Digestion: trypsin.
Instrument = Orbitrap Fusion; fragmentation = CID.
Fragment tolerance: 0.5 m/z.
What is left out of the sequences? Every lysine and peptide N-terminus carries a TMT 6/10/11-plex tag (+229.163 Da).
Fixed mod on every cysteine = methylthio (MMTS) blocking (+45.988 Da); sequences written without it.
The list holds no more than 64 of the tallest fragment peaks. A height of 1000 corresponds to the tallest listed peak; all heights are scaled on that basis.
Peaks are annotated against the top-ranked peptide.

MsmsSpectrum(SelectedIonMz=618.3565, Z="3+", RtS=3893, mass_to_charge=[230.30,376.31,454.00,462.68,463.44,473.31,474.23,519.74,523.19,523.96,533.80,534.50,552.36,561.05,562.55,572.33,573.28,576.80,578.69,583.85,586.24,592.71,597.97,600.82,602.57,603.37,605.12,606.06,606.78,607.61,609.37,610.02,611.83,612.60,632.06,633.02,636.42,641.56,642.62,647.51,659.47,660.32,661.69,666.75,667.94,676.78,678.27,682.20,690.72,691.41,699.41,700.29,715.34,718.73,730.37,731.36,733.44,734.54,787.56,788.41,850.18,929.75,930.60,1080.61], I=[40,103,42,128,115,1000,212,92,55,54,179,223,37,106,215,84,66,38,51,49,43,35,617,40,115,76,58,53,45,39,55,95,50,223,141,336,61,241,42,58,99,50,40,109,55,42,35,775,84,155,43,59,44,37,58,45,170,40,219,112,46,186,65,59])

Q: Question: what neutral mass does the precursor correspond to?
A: A neutral mass of 1852.048 Da follows from (m/z − 1.00728) × 3.

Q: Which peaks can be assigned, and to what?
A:
376.31	y1
473.31	y2
572.33	y3
659.47	y4
787.56	y6
462.68	y7^2
561.05	y9^2
733.44	b4
533.80	b7^2
562.55	b8^2
597.97	b9^2
641.56	b10^2
690.72	b11^2
612.60	parent-H2O^3
474.23	y2+i
660.32	y4+i
734.54	b4+i
788.41	y6+i

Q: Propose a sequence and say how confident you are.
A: LCQIPVHGASVPK - confident